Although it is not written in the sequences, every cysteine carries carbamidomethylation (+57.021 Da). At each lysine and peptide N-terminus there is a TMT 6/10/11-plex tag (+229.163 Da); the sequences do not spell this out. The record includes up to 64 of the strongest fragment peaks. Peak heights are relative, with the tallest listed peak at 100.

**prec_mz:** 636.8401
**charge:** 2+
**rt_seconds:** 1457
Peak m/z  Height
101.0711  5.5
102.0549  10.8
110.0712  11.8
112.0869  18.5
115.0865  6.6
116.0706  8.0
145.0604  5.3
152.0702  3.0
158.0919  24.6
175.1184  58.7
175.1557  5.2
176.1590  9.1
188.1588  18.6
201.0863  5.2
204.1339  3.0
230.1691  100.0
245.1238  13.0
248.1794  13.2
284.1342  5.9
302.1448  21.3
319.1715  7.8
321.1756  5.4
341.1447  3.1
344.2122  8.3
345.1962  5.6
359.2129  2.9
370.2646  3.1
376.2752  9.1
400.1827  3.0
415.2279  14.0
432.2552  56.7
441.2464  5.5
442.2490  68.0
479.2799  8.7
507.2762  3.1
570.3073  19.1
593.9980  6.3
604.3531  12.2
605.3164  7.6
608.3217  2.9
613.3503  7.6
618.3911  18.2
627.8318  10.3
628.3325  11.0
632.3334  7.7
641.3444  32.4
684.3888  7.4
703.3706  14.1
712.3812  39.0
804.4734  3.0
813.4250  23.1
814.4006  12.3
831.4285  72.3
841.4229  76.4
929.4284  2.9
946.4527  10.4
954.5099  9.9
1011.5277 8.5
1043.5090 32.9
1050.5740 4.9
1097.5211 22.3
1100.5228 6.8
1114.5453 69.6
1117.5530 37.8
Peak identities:
| m/z | ion |
|---|---|
| 175.12 | y1 +R |
| 319.17 | y3 +GS |
| 432.26 | y4 +I |
| 632.33 | y6 +AE |
| 703.37 | y7 +A |
| 831.43 | y8 +Q |
| 946.45 | y9 +D |
| 442.25 | b2 +PD |
| 570.31 | b3 +Q |
| 641.34 | b4 +A |
| 712.38 | b5 +A |
| 841.42 | b6 +E |
| 954.51 | b7 +I |
| 1011.53 | b8 +G |
| 158.09 | y1-NH3 |
| 245.12 | y2-NH3 |
| 302.14 | y3-NH3 |
| 415.23 | y4-NH3 |
| 813.43 | y8-H2O |
| 814.40 | y8-NH3 |
| 929.43 | y9-NH3 |
| 613.35 | a4 |
| 684.39 | a5 |
| 627.83 | p-H2O^2 |
| 145.06 | int(GS) |
| 201.09 | int(AE) |
| 400.18 | int(QAAE) |
| 101.07 | imm. Q |
| 102.05 | imm. E |
| 112.09 | imm. R-NH3 |
| 230.17 | whole tag |
| 628.33 | p-H2O^2 isotope |
First choice: PDQAAEIGSR, almost certain, 99%
Molecular formula: C50[13C]4H90N15[15N]O19
Theoretical neutral mass: 1271.6673 Da
Error: -1.3 ppm
Cleavages seen: 9 of 9
Protein's organism: Homo sapiens
Specificity: one end was not made by the enzyme
Order not shown by the fragments: none

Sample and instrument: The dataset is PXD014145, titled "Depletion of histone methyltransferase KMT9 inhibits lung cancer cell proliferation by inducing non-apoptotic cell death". The specimen is from Homo sapiens. Conditions of this sample: strain: A549; material: cells; time: 3 days after transfection; medium: DMEM with 10% fetal calf serum; mixed conditions: siControl and siKMT9alpha knock-down, 4 replicates each. Digest: trypsin. Instrument: Q Exactive (fragmentation by HCD).